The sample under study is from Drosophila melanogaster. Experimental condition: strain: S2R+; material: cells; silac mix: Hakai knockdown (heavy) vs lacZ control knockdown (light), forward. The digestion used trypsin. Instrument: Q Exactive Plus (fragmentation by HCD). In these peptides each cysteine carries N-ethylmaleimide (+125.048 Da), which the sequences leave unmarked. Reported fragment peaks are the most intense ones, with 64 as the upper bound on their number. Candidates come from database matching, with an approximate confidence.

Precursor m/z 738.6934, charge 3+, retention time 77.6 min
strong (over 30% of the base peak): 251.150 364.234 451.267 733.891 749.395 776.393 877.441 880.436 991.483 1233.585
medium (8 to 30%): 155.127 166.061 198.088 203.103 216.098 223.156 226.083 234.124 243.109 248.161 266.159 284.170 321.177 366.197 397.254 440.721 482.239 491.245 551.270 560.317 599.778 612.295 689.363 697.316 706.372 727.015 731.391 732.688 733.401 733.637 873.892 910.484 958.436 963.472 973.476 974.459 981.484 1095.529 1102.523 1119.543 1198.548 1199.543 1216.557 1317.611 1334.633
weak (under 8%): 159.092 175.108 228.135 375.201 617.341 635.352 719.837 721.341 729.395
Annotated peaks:
- 155.127: y1 +K(+8)
- 284.170: y2 +E
- 397.254: y3 +L
- 560.317: y4 +Y
- 689.363: y5 +E
- 776.393: y6 +S
- 877.441: y7 +T
- 991.483: y8 +N
- 1119.543: y9 +Q
- 1233.585: y10 +N
- 1334.633: y11 +T
- 251.150: b2 +LH
- 364.234: b3 +I
- 451.267: b4 +S
- 635.352: b6 +PS
- 749.395: b7 +N
- 375.201: b7²⁺
- 880.436: b8 +M
- 440.721: b8²⁺
- 981.484: b9 +T
- 491.245: b9²⁺
- 1095.529: b10 +N
- 612.295: b11²⁺ +Q
- 719.837: b13²⁺ +NT
- 266.159: y2-H2O
- 973.476: y8-H2O
- 974.459: y8-NH3
- 1102.523: y9-NH3
- 551.270: y9-H2O²⁺
- 1216.557: y10-NH3
- 1317.611: y11-NH3
- 873.892: y15-NH3²⁺
- 617.341: b6-H2O
- 731.391: b7-H2O
- 366.197: b7-H2O²⁺
- 963.472: b9-H2O
- 482.239: b9-H2O²⁺
- 223.156: a2
- 732.688: precursor-H2O³⁺
- 198.088: internal-TN-H2O
- 216.098: internal-TN
- 243.109: internal-NQ
Leading candidate: LHISPSNMTNQNTSEYLEK(+8) (firm)
Modified residues: a heavy SILAC label on K19 | Calculated monoisotopic mass: 2213.0514 Da | Precursor mass error: +3.1 ppm | Share of listed intensity explained: 79% | Bond coverage: 16 of 18 | Measured neutral mass: 2213.058 Da | Residues the ladder does not order: L1-H2, P5-S6